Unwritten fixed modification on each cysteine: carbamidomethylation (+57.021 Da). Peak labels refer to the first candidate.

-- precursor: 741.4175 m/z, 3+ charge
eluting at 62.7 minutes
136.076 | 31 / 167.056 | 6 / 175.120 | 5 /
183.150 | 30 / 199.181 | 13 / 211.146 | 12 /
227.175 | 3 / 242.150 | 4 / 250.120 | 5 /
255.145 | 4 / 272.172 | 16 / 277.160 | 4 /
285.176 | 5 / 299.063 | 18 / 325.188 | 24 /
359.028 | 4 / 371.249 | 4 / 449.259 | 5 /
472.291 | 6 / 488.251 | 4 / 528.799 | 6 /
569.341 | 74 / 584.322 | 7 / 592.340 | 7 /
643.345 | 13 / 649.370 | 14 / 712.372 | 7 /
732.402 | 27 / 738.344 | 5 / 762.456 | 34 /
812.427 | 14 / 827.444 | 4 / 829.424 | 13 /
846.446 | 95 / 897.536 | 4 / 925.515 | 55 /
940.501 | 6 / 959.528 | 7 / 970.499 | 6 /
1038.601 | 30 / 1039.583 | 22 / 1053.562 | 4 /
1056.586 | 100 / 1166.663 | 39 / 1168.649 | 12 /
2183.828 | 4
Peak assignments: y1 +R 175.120; y2 +P 272.172; y4 +TV 472.291; y5 +P 569.341; y5 2+ 285.176; y6 +Y 732.402; y7 +N 846.446; y8 +I 959.528; y9 +P 1056.586; y9 2+ 528.799; b2 +LL 227.175; b5 +EVH 592.340; b6 +G 649.370; b6 2+ 325.188; b7 +I 762.456; b8 +Y 925.515; b9 +I 1038.601; b10 +Q 1166.663; b14 2+ 827.444; y2-NH3 255.145; y7-NH3 829.424; y10-NH3 2+ 584.322; a2 199.181; internal PI-CO 183.150; internal PI 211.146; internal IQ 242.150; internal PINY 488.251; imm Y 136.076
First choice: LLEVHGIYIQPINYPTVPR
Posterior probability: 0.99
Other contenders: none close
Modifications: none
Calculated monoisotopic mass: 2221.2259 Da
Precursor mass error: +2.1 ppm
Source protein: 5-aminolevulinate synthase (hemA, Q57F39)
Protein positions: 347-365
Protein's organism: Brucella abortus
Precursor neutral mass: 2221.231 Da

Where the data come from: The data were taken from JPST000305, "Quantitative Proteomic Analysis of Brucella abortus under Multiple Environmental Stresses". Biological source: Brucella abortus. Sample conditions: strain: 104-M; material: cells. Cleaved with trypsin. The data come from Q Exactive.